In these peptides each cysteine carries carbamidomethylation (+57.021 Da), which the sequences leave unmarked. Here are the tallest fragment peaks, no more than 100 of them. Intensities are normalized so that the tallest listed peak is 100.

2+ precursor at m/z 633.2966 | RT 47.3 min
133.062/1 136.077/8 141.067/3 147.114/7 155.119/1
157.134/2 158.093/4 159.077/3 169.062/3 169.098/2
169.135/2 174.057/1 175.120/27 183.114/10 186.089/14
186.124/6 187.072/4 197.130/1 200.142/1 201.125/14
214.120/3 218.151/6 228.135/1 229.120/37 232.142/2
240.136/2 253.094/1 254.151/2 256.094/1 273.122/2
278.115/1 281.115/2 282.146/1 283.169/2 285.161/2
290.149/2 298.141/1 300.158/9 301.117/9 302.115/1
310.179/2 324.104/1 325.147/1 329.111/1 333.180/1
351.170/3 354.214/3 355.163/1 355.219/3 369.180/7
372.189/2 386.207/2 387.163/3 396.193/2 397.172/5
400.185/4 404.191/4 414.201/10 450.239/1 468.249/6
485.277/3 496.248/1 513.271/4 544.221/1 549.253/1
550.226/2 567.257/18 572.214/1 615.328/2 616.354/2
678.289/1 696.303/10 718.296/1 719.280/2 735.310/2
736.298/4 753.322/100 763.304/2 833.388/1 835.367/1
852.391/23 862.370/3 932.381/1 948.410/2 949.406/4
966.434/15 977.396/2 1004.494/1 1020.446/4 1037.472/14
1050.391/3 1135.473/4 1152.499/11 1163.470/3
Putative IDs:
1. LDANVGEYNDR (99%)
Modified residues: none; Monoisotopic mass: 1264.5684 Da; Precursor mass error: +8.1 ppm; Matched intensity: 77%; Taxon: Bombyx mori; Measured neutral mass: 1264.579 Da
Marked peaks: 753.322 y6; 229.120 b2; 175.120 y1; 852.391 y7; 567.257 y4; 966.434 y8; 201.125 a2; 1037.472 y9; 186.089 int. AN; 1152.499 y10; 696.303 y5; 414.201 b4; 300.158 b3; 301.117 int. DAN; 136.077 immonium Y; 186.124 int. NV-CO; 397.172 b4-NH3; 158.093 y1-NH3; 1135.473 y10-NH3; 187.072 int. DA; 1020.446 y9-NH3; 400.185 int. DANV; 404.191 y3; 513.271 b5; 949.406 y8-NH3; 736.298 y6-NH3; 159.077 int. DA-CO; 214.120 int. NV; 387.163 y3-NH3; 485.277 a5; 273.122 y2-NH3; 290.149 y2; 735.310 y6-H2O; 396.193 b4-H2O; 550.226 y4-NH3; 386.207 a4; 678.289 y5-H2O; 835.367 y7-NH3; 496.248 b5-NH3; 278.115 int. YN; 282.146 b3-H2O

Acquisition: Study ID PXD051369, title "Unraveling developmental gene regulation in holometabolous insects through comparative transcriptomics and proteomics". The analysed material came from Bombyx mori. Experimental condition: material: whole animal; time: egg, freshly laid (white); stage: egg. Digestion was done with trypsin. Precursors were fragmented using HCD; instrument: Orbitrap Exploris 480.